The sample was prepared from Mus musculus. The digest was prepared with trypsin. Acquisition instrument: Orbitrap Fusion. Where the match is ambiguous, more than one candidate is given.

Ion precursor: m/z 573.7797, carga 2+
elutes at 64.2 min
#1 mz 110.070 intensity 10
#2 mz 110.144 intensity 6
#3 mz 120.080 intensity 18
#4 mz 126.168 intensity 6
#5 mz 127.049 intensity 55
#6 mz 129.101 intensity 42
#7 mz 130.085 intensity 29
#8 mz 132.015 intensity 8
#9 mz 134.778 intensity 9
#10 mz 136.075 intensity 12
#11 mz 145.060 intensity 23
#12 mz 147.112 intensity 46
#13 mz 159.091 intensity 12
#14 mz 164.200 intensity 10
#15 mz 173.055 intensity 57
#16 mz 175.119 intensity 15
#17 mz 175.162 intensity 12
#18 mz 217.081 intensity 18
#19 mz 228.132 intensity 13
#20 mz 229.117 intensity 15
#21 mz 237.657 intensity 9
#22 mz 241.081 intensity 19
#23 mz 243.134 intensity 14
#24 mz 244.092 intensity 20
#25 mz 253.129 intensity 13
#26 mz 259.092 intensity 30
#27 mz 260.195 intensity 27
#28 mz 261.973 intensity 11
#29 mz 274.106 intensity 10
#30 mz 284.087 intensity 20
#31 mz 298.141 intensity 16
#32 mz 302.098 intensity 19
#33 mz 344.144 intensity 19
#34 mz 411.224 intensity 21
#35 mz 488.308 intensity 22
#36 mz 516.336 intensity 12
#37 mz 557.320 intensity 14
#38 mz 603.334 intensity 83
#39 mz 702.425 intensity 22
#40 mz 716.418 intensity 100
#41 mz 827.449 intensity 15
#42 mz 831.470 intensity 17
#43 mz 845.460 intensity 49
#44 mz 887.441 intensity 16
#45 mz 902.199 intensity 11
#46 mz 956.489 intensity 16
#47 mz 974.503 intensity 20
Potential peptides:
1) GDEELDS[Formyl]LIK (confidence 90%)
Formula: C48H79N11O21 | Monoisotopic mass: 1145.5452 Da | Precursor mass error: -0.3 ppm | Precursor neutral mass: 1145.545 Da
Assigned peaks:
m/z 147.11: y1
m/z 260.20: y2
m/z 488.31: y4
m/z 603.33: y5
m/z 716.42: y6
m/z 845.46: y7
m/z 974.50: y8
m/z 173.06: b2
m/z 302.10: b3
m/z 129.10: y1-H2O
m/z 130.09: y1-NH3
m/z 827.45: y7-H2O
m/z 956.49: y8-H2O
m/z 284.09: b3-H2O
m/z 145.06: a2
m/z 274.11: a3
m/z 229.12: internal LD
m/z 241.08: internal EE-H2O
m/z 243.13: internal EL
m/z 259.09: internal EE
m/z 344.14: internal LDS[Formyl]